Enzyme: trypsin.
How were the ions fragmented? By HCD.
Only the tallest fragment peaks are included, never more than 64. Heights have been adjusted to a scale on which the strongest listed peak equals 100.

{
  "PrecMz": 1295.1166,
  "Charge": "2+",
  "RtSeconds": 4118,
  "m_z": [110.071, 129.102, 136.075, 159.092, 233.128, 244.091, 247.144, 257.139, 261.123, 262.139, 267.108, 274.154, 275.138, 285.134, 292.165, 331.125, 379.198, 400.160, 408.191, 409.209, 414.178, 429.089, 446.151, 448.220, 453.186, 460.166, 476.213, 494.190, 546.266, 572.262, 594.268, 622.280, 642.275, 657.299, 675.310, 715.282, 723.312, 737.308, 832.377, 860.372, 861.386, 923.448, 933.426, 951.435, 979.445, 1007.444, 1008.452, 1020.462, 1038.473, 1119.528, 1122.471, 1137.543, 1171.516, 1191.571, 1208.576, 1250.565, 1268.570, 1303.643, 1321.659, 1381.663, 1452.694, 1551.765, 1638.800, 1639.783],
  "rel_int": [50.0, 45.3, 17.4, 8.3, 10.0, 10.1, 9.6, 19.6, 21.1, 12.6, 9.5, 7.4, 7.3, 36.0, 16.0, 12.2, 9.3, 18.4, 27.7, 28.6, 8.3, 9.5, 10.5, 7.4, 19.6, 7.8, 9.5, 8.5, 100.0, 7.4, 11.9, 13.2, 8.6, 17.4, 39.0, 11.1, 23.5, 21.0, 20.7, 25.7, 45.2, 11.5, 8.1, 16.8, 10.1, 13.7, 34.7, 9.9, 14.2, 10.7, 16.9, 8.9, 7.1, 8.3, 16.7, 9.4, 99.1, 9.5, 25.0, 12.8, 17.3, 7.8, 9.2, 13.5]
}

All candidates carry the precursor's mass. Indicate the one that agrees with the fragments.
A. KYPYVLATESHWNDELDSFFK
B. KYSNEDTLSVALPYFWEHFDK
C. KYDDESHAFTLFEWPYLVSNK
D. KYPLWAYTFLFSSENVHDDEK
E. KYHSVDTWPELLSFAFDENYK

B
Matched b and y fragment ions: 1 for A, 21 for B, 1 for C, 2 for D and 2 for E.

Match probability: 99%
What each peak is:
546.266 → y4+
1268.570 → y9+
110.071 → imm H
129.102 → y1-H2O+
861.386 → y6+
675.310 → y5+
285.134 → internal HF
1008.452 → y7+
409.209 → y3+
408.191 → internal PYF
860.372 → internal PYFWEH
1321.659 → b12+
723.312 → internal PYFWE
261.123 → internal PY
737.308 → b6+
257.139 → internal HF-CO
453.186 → internal WEH
400.160 → internal HFD
136.075 → imm Y
657.299 → y5-H2O+
1452.694 → y11+
951.435 → b8+
1208.576 → b11+
292.165 → b2+
1038.473 → b9+
622.280 → b5+
1381.663 → y10+
262.139 → y2+
331.125 → internal SNE
594.268 → internal PYFW
923.448 → a8+
1119.528 → b10-H2O+
446.151 → internal SNED
244.091 → internal NE
233.128 → internal PY-CO
1020.462 → b9-H2O+
267.108 → internal EH
1303.643 → b12-H2O+
476.213 → b4-NH3+
1250.565 → y9-H2O+
379.198 → b3+
1638.800 → y13+
1137.543 → b10+
494.190 → internal YSNE
159.092 → imm W
414.178 → internal EHF
933.426 → b8-H2O+
1551.765 → y12+
460.166 → internal NEDT
274.154 → b2-H2O+
275.138 → b2-NH3+
1171.516 → y8+